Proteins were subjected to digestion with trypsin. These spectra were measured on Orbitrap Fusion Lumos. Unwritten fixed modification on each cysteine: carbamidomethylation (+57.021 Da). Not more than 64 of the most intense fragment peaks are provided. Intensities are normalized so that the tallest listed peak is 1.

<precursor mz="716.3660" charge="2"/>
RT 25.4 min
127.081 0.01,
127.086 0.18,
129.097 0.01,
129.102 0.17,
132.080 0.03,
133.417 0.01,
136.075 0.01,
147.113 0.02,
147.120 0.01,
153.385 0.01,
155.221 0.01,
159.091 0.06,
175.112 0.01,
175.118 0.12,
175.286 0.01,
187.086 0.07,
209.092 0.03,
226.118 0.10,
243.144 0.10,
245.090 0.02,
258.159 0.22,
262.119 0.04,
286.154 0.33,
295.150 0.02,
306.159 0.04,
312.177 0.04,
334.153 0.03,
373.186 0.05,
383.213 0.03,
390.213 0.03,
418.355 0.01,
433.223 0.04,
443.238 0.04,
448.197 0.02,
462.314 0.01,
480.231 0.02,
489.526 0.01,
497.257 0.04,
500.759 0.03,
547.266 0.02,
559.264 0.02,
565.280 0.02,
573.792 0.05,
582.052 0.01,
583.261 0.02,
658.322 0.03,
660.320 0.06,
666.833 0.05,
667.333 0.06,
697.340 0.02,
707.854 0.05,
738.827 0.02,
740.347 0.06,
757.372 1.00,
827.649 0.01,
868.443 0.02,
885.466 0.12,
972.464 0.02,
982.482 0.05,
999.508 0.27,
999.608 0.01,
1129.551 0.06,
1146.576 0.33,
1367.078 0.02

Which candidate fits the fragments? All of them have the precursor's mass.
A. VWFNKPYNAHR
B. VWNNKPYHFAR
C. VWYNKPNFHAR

VWFNKPYNAHR, option A. Matches among the b and y ions: 15 for A, 5 for B and 6 for C.

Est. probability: 99%
Explained peaks: 136.075 = imm(Y), 159.091 = imm(W), 175.118 = y1, 243.144 = int. NK, 258.159 = a2, 262.119 = int. FN, 286.154 = b2, 295.150 = y2-NH3, 306.159 = int. WF-CO, 312.177 = y2, 334.153 = int. WF, 383.213 = y3, 390.213 = int. FNK, 433.223 = b3, 443.238 = y7²⁺, 448.197 = int. WFN, 480.231 = y4-NH3, 497.257 = y4, 547.266 = b4, 565.280 = y9-NH3²⁺, 573.792 = y9²⁺, 583.261 = int. PYNAH, 660.320 = y5, 666.833 = y10²⁺, 667.333 = y10²⁺ isotope, 707.854 = precursor-NH3²⁺, 740.347 = y6-NH3, 757.372 = y6, 868.443 = y7-NH3, 885.466 = y7, 982.482 = y8-NH3, 999.508 = y8, 1129.551 = y9-NH3, 1146.576 = y9